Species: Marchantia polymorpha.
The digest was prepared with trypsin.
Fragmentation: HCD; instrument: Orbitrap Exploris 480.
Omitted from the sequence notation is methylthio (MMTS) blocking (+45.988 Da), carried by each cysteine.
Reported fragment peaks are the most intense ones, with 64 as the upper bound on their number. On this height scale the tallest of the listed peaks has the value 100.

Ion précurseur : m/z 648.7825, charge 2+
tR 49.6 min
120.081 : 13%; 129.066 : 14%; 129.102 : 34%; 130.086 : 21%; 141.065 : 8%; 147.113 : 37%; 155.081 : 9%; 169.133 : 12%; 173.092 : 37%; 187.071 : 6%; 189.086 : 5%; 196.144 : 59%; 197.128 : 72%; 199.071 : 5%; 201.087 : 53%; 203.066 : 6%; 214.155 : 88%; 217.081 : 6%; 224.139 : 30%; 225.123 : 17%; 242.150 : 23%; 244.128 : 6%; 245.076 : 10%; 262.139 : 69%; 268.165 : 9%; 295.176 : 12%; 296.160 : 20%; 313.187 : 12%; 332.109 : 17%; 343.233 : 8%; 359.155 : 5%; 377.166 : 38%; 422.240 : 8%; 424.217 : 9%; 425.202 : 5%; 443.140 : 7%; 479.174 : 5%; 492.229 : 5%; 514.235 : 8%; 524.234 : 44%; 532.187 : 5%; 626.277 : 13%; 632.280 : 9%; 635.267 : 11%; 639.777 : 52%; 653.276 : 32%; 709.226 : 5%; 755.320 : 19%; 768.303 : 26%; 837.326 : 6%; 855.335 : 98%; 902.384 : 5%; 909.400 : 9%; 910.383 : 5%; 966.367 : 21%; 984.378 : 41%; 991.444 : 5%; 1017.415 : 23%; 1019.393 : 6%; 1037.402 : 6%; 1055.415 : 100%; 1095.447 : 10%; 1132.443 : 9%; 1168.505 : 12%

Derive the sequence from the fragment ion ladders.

A precursor at m/z 648.7825 with charge 2+ means a neutral mass of 1295.550 Da.

The y series goes from the C-terminus, and its starting value is water plus a proton (19.018):
y1 147.113: +128.095 = K
y2 262.139: +115.026 = D
y3 377.166: +115.027 = D
y4 524.234: +147.068 = F
y5 653.276: +129.042 = E
y6 768.303: +115.027 = D
y7 855.335: +87.032 = S
y8 984.378: +129.043 = E
y9 1055.415: +71.037 = A
y10 1168.505: +113.090 = L/I
The last y ion falls 128.05 short of MH+, which corresponds to Q

b ladder as read from the N-terminus, with a proton (1.007) as the base:
b2 242.150: +241.143 = a gap (could be L/I + Q, in either order)
b3 313.187: +71.037 = A

Matched peptide: QLAESDEFDDK. Calculated mass: 1295.552 Da. Note that the steps do not separate L from I.

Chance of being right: 0.99
Ions assigned: y9 = 1055.415 | y7 = 855.335 | a2 = 214.155 | y2 = 262.139 | int AE = 201.087 | prec-H2O++ = 639.777 | y4 = 524.234 | y8 = 984.378 | y3 = 377.166 | y1 = 147.113 | int AE-CO = 173.092 | y1-H2O = 129.102 | y5 = 653.276 | b2-H2O = 224.139 | y6 = 768.303 | b2 = 242.150 | b9-H2O = 1017.415 | y1-NH3 = 130.086 | y8-H2O = 966.367 | b3-NH3 = 296.160 | b7-H2O = 755.320 | b2-NH3 = 225.123 | int ESD = 332.109 | b6-H2O = 626.277 | imm(F) = 120.081 | b3 = 313.187 | y10 = 1168.505 | b3-H2O = 295.176 | y5-H2O = 635.267 | int DE = 245.076 | b4-H2O = 424.217 | b10-H2O = 1132.443 | y7-H2O = 837.326 | int ES = 217.081 | y9-H2O = 1037.402 | int SD = 203.066 | y2-H2O = 244.128 | int SDEF = 479.174 | b4-NH3 = 425.202 | int ES-H2O = 199.071 | b8-H2O = 902.384 | int ES-CO = 189.086 | y3-H2O = 359.155